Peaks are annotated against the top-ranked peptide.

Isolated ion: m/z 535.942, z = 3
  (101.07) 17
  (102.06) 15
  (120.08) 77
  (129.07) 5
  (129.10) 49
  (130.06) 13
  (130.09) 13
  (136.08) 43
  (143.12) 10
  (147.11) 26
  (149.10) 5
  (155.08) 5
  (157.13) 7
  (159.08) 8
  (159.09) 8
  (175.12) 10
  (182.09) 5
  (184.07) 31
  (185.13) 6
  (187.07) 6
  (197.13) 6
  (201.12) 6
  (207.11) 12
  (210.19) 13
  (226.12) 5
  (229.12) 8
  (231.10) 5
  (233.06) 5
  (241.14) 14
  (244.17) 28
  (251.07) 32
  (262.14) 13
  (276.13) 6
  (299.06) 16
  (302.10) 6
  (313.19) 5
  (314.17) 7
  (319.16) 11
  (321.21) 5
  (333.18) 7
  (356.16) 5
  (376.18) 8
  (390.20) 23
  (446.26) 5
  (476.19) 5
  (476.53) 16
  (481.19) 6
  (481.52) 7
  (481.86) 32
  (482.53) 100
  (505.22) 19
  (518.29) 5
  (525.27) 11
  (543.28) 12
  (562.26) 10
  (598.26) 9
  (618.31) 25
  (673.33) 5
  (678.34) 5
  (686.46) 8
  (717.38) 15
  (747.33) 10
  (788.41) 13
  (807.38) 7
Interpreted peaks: 147.11 -> y1, 262.14 -> y2, 319.16 -> y3, 390.20 -> y4, 505.22 -> y5, 618.31 -> y6, 717.38 -> y7, 788.41 -> y8, 313.19 -> b3, 543.28 -> b5, 129.10 -> y1-H2O, 130.09 -> y1-NH3, 182.09 -> b2-H2O, 525.27 -> b5-H2O, 101.07 -> a1, 102.06 -> E immonium, 120.08 -> F immonium
Top candidate: QALTEFQAVLDAGDK
Match confidence: almost certain, 99%
Not ruled out: -
Modified residues: none; Monoisotopic mass: 1604.8046 Da; Cleavages seen: 10 of 14; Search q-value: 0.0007; From protein: peptidylprolyl isomerase (D9Q98_005486, A0A9D4TM31); Protein's organism: Chlorella vulgaris; Neutral mass: 1604.804 Da; Residues whose order the peaks leave open: Q1-L3, T4-E5, F6-Q7

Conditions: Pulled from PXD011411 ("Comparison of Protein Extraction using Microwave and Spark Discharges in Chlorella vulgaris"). In terms of species, the sample is from Chlorella vulgaris. Conditions of this sample: material: whole cells; treatment: spark discharge; extract: pellet; time: directly processed. enzyme=trypsin. Which instrument and fragmentation? Q Exactive and HCD.